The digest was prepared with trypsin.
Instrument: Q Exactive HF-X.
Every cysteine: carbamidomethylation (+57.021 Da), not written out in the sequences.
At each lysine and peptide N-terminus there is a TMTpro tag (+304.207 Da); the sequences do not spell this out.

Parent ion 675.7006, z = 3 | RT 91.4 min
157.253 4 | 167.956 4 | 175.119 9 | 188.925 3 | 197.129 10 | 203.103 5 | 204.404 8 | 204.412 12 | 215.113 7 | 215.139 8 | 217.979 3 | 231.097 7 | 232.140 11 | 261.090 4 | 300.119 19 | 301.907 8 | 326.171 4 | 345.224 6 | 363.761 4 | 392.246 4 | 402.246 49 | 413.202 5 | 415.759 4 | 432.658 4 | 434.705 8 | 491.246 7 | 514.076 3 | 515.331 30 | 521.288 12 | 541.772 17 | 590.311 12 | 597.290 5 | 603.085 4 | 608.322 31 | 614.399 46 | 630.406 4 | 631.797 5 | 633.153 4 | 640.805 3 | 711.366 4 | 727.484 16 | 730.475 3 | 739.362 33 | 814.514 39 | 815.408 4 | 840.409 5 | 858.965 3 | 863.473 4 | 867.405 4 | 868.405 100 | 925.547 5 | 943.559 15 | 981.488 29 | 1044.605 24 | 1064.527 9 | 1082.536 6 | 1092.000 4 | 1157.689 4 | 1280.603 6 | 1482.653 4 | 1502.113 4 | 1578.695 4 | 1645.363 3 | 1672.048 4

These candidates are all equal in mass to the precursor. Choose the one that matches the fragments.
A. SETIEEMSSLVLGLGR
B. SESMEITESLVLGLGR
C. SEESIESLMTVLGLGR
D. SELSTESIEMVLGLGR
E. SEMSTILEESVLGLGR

It's B: SESMEITESLVLGLGR.

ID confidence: 0.99
Peak labels:
175.119	y1
197.129	IT-H2O internal
203.103	TE-CO internal
215.113	y2-NH3
215.139	IT internal
231.097	TE internal
232.140	y2
261.090	ME internal
345.224	y3
392.246	b1
402.246	y4
515.331	y5
521.288	b2
590.311	b3-H2O
608.322	b3
614.399	y6
711.366	a4
727.484	y7
739.362	b4
814.514	y8
840.409	a5
868.405	b5
925.547	y9-H2O
943.559	y9
981.488	b6
1044.605	y10
1064.527	b7-H2O
1082.536	b7
1157.689	y11
1280.603	b9-H2O